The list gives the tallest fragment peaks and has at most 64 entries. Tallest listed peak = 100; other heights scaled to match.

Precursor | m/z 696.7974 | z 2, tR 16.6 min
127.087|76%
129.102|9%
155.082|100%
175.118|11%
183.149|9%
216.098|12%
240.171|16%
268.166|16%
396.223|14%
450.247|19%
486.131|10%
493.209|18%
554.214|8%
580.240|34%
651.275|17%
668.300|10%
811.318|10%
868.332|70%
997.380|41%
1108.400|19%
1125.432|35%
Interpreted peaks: 493.209 -> y4+ | 580.240 -> y5+ | 651.275 -> y6+ | 811.318 -> y7+ | 868.332 -> y8+ | 997.380 -> y9+ | 1125.432 -> y10+ | 155.082 -> b2+ | 268.166 -> b3+ | 396.223 -> b4+ | 129.102 -> y1-H2O+ | 1108.400 -> y10-NH3+ | 554.214 -> y10-H2O++ | 127.087 -> a2+ | 240.171 -> a3+ | 216.098 -> int ASG
Rank 1: GPIQEGC[+57.0215]ASGC[+57.0215]EK, probability 99%
Mods: carbamidomethylation on C7 and carbamidomethylation on C11
Chemical formula: C54H89N17O22S2
Calculated mass: 1391.5810 Da
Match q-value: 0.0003
Precursor neutral mass: 1391.580 Da

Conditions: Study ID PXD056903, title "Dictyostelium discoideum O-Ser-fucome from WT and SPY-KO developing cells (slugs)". Origin (species): Dictyostelium discoideum. O-fucosylated proteins of Dictyostelium discoideum slugs were captured by immunoprecipitation with anti-O-Ser-fucose antibodies. Wild-type AX3 was compared with a spy knockout lacking the O-fucosyltransferase, using three biological replicates with three technical replicates each. Proteins were subjected to digestion with trypsin. How were the spectra acquired? On Q Exactive Plus, using HCD.